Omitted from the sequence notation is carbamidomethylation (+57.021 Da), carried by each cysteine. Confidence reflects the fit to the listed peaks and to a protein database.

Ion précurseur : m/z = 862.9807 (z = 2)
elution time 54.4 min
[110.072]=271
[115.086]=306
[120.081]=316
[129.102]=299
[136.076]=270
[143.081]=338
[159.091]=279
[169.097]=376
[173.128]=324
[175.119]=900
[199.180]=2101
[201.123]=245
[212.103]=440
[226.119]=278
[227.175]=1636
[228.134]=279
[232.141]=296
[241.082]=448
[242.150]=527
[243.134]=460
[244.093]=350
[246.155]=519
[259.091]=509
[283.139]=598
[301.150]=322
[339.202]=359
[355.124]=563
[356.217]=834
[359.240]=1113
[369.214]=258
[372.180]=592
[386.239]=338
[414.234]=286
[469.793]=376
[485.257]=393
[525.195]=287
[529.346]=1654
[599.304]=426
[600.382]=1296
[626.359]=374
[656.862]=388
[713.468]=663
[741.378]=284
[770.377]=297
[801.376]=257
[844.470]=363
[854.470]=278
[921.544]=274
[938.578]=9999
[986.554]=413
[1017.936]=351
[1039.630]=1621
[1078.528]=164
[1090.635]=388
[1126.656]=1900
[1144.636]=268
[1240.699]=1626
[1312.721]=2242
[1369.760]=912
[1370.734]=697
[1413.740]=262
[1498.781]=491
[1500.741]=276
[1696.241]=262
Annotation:
- 175.119: y1 +R
- 246.155: y2 +A
- 359.240: y3 +L
- 529.346: y5 +GI
- 600.382: y6 +A
- 713.468: y7 +L
- 938.578: y9 +PQ
- 469.793: y9^2
- 1039.630: y10 +T
- 1126.656: y11 +S
- 1240.699: y12 +N
- 1498.781: y14 +EE
- 227.175: b2 +LL
- 356.217: b3 +E
- 485.257: b4 +E
- 599.304: b5 +N
- 921.544: y9-NH3
- 741.378: y14-NH3^2
- 199.180: a2
- 854.470: prec-NH3^2
- 226.119: internal PQ
- 241.082: internal EE-H2O
- 242.150: internal QL
- 243.134: internal LE
- 244.093: internal EN
- 259.091: internal EE
- 339.202: internal PQL
Suggested sequence: LLEENSTPQLAGILAR
Certainty: high
Elemental formula: C75H129N21O25; Theoretical neutral mass: 1723.9468 Da; Mass error: -0.0 ppm; Neutral mass: 1723.947 Da

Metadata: The sample was obtained from Homo sapiens. Spectra were acquired by HCD fragmentation.